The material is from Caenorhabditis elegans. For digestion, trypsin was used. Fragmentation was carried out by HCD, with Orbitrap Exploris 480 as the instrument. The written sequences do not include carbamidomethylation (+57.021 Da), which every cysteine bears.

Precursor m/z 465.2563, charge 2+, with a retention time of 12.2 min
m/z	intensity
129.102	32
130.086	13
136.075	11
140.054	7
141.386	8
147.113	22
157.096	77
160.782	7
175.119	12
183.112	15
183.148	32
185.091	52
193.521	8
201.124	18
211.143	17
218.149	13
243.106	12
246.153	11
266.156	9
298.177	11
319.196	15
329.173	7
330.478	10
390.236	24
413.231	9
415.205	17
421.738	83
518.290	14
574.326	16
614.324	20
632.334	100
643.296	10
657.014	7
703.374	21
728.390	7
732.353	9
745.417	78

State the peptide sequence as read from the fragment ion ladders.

With a charge of 2+, the precursor at m/z 465.2563 amounts to 928.498 Da as a neutral molecule.

The y series is read from the C-terminus and starts from water plus a proton (19.018):
y1 147.113: +128.095 = K
y2 218.149: +71.036 = A
y3 319.196: +101.047 = T
y4 390.236: +71.040 = A
y5 518.290: +128.054 = Q
y6 632.334: +114.044 = N
y7 745.417: +113.083 = L/I
What remains between the final y ion and the whole peptide (MH+)? 184.09 = a gap that fits P + S (order open)

b ions in order from the N-terminus, measured from a proton (1.007):
b2 185.091: +184.084 = a gap that fits P + S (order open)
b3 298.177: +113.086 = L/I

These steps get as far as [184.084]LNQATAK, leaving the gaps open. Read L as L or I.

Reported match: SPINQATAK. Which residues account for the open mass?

The gap of 184.084 is SP, calculated 184.085.
Its calculated mass is 928.498 Da, and the precursor gives 928.498.

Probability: 0.99
Peak annotations: 129.102 -> y1-H2O+; 130.086 -> y1-NH3+; 147.113 -> y1+; 157.096 -> a2+; 183.148 -> internal-PI-CO; 185.091 -> b2+; 201.124 -> y2-NH3+; 211.143 -> internal-PI; 218.149 -> y2+; 243.106 -> internal-NQ; 298.177 -> b3+; 319.196 -> y3+; 390.236 -> y4+; 421.738 -> y8++; 518.290 -> y5+; 614.324 -> y6-H2O+; 632.334 -> y6+; 728.390 -> y7-NH3+; 745.417 -> y7+